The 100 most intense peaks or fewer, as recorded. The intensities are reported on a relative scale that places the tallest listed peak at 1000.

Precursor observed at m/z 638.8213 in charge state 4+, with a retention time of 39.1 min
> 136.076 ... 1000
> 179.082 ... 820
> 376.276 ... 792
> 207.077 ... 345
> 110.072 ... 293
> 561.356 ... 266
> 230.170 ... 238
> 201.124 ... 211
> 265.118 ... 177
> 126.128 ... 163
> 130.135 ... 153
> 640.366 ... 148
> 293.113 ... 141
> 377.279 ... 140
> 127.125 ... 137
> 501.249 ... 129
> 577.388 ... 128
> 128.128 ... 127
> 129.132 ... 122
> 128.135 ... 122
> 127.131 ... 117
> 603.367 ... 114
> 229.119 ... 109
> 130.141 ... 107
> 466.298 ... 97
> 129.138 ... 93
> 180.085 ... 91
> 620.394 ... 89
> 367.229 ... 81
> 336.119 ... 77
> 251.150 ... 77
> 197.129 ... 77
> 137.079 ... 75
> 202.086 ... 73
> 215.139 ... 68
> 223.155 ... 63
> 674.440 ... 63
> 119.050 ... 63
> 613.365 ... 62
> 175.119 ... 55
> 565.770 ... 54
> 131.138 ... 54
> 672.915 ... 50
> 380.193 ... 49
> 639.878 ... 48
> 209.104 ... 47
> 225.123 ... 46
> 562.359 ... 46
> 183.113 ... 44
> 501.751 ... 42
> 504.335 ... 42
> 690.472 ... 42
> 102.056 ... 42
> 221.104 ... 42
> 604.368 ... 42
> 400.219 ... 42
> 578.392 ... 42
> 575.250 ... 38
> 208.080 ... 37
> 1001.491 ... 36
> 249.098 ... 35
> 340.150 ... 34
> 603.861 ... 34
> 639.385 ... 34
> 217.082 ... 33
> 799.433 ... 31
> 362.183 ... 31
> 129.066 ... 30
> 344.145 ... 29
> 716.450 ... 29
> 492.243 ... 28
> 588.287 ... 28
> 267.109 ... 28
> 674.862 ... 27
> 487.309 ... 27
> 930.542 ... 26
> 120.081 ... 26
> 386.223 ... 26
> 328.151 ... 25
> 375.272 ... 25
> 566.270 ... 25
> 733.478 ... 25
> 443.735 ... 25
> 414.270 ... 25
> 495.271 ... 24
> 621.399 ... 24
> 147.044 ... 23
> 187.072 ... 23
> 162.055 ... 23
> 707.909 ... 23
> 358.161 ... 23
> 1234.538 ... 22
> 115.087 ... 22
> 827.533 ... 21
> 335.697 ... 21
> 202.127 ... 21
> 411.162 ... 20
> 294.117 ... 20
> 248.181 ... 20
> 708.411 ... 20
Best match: (tmt)-HVFGESDELIGQK(succ)VSHALAEG - 0.30; else something unlisted - 0.70
Neutral mass: 2551.256 Da
Peak identities: [(102.056, "imm. E"), (110.072, "imm. H"), (120.081, "imm. F"), (126.128, "reporter ion"), (127.125, "reporter ion"), (127.131, "reporter ion"), (128.128, "reporter ion"), (128.135, "reporter ion"), (129.132, "reporter ion"), (129.138, "reporter ion"), (130.135, "reporter ion"), (130.141, "reporter ion"), (131.138, "reporter ion"), (187.072, "y2-18"), (230.170, "whole tag"), (335.697, "b4^2"), (367.229, "b1"), (400.219, "b5^2"), (443.735, "b6^2"), (466.298, "b2"), (492.243, "b7-18^2"), (501.249, "b7^2"), (501.751, "b7^2+i"), (565.770, "b8^2"), (566.270, "b8^2+i"), (613.365, "b3"), (799.433, "b5"), (1001.491, "b7")]

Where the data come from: The sample was sourced from Mus musculus. Conditions of this sample: strain: C57BL/6 background; material: tibialis anterior muscle; health: mixed: healthy and Duchenne muscular dystrophy models; time: 80 weeks of age; multiplexed genotypes: wild type, mdx, mdx52 (3 mice each); fraction: IEF fraction 38. The proteins had been digested by trypsin. MS/MS on Q Exactive, fragmentation by HCD.